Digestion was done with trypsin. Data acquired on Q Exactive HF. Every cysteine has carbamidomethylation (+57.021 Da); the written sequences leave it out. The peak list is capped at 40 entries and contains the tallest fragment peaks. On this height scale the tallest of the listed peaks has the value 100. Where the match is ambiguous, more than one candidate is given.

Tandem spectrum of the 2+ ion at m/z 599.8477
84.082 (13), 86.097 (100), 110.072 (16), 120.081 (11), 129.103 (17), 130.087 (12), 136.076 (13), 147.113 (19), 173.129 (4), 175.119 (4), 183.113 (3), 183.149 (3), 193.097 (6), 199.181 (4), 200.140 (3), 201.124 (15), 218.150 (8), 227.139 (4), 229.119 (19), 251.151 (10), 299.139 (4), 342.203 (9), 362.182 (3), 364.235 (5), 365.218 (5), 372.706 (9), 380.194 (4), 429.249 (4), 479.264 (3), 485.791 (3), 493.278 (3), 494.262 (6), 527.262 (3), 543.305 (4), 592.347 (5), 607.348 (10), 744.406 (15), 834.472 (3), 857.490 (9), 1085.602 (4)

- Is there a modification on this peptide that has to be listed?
  None to report.

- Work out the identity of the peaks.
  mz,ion
147.113,y1 +K
218.150,y2 +A
365.218,y3 +F
494.262,y4 +E
607.348,y5 +L
744.406,y6 +H
372.706,y6²⁺
857.490,y7 +L
429.249,y7²⁺
485.791,y8²⁺ +I
1085.602,y9 +D
543.305,y9²⁺
229.119,b2 +ID
342.203,b3 +I
592.347,b5 +LH
834.472,b7 +LE
129.103,y1-H2O
130.087,y1-NH3
200.140,y2-H2O
201.124,a2
251.151,internal-LH
362.182,internal-HLE-H2O
364.235,internal-ILH
380.194,internal-HLE
479.264,internal-DILH
493.278,internal-LHLE
527.262,internal-HLEF
84.082,imm. K-NH3
86.097,imm. L/I
110.072,imm. H
120.081,imm. F

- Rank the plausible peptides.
  IDILHLEFAK
Estimated probability: 0.99
Runners-up: -

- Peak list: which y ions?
  y1, y2, y3, y4, y5, y6, y7, y8 and y9.

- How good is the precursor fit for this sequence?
  Expected m/z 599.8452; deviation +4.2 ppm.

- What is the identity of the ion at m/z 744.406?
  The peak at m/z 744.406 comes from y6, that is, the last 6 residues (HLEFAK), charge 1+.

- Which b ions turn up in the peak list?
  b2, b3, b5 and b7.